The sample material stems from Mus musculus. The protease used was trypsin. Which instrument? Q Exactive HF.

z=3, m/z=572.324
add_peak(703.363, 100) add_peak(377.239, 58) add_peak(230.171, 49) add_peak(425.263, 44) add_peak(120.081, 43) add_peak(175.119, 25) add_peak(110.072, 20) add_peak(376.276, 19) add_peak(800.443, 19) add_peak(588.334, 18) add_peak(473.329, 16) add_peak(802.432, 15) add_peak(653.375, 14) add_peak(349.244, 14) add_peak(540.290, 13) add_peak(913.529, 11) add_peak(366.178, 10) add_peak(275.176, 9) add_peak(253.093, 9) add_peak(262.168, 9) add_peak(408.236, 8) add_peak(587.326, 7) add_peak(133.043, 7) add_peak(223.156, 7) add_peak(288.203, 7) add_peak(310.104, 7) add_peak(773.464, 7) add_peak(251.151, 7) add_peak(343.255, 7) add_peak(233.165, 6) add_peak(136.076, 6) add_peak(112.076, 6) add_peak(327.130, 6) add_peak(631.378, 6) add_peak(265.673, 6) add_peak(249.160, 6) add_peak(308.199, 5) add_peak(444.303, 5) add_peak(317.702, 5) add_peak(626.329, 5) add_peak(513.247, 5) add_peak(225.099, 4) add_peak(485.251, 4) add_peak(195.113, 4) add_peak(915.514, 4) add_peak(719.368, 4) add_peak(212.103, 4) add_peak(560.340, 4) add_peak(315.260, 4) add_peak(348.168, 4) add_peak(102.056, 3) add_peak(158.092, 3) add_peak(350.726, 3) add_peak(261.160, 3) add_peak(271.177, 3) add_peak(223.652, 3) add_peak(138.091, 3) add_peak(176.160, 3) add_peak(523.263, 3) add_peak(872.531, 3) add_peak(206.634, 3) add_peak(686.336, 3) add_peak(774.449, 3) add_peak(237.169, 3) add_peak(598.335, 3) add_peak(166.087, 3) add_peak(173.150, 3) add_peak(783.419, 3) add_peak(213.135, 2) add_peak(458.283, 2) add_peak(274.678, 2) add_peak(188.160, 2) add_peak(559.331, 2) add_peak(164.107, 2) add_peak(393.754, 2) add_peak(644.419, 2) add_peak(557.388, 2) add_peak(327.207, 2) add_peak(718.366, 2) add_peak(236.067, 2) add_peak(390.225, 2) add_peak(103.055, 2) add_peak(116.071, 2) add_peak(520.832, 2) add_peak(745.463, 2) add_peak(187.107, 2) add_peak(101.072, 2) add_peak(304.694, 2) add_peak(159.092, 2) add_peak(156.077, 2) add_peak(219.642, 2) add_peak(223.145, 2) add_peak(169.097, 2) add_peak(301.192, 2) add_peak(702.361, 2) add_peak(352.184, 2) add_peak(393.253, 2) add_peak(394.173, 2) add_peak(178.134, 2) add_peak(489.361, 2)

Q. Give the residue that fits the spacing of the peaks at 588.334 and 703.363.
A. The observed gap, 115.029, agrees with the residue mass of aspartate (D), 115.027.

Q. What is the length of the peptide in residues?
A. Residue count: 12.

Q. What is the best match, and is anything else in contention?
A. (+229.16)-FPNDVLFLDHIR
Assignment confidence: very high

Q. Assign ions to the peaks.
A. Imm-H at 110.072; Imm-F at 120.081; y1-NH3 at 158.092; y1 at 175.119; int(PN) at 212.103; y3²⁺ at 213.135; int(HI-CO) at 223.156; int(DH-CO) at 225.099; tag ion at 230.171; int(LF-CO) at 233.165; int(HI) at 251.151; int(DH) at 253.093; int(LF) at 261.160; y2-NH3 at 271.177; y2 at 288.203; int(PND) at 327.130; a1 at 349.244; int(LDH) at 366.178; b1 at 377.239; y3-NH3 at 408.236; y3 at 425.263; int(FLDH) at 513.247; y4-NH3 at 523.263; y4 at 540.290; a3 at 560.340; b3 at 588.334; y5 at 653.375; b4-NH3 at 686.336; b4 at 703.363; y6-NH3 at 783.419; y6 at 800.443; b5 at 802.432; y7 at 913.529; b6 at 915.514